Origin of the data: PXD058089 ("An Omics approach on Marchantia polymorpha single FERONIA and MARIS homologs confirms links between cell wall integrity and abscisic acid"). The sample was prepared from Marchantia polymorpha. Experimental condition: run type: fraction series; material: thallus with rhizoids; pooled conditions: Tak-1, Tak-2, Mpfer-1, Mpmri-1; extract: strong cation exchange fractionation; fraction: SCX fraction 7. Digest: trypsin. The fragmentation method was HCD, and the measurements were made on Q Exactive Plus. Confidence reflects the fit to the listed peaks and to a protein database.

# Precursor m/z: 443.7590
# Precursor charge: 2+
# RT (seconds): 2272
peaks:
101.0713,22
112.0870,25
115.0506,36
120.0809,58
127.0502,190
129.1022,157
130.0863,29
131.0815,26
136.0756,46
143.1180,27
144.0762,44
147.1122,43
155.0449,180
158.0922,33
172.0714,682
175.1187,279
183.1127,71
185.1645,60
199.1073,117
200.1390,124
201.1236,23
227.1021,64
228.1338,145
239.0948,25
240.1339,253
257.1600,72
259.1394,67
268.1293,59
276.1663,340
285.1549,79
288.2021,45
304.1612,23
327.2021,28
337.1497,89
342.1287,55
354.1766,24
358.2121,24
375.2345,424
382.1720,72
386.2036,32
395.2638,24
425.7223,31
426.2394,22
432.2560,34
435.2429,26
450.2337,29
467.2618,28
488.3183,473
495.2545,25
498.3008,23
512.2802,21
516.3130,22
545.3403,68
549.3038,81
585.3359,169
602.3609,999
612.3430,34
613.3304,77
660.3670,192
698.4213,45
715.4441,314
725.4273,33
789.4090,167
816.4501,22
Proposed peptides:
#1 GNINLVTR, 0.99
Modified residues: none
Molecular formula: C37H67N13O12
Calculated monoisotopic mass: 885.5032 Da
Error: +0.3 ppm
Explained intensity: 68%
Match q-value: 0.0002
Order not fixed by the main ion series: G1-N2
Peak assignments: 112.0870 = imm. R-NH3 | 144.0762 = a_2 | 155.0449 = b_2-NH3 | 158.0922 = y_1-NH3 | 172.0714 = b_2 | 175.1187 = y_1 | 183.1127 = internal VT-H2O | 200.1390 = internal NI-CO | 201.1236 = internal VT | 228.1338 = internal NI | 257.1600 = a_3 | 259.1394 = y_2-NH3 | 268.1293 = b_3-NH3 | 276.1663 = y_2 | 285.1549 = b_3 | 327.2021 = internal NLV | 358.2121 = y_3-NH3 | 375.2345 = y_3 | 382.1720 = b_4-NH3 | 435.2429 = precursor-NH3++ | 488.3183 = y_4 | 495.2545 = b_5-NH3 | 512.2802 = b_5 | 585.3359 = y_5-NH3 | 602.3609 = y_5 | 698.4213 = y_6-NH3 | 715.4441 = y_6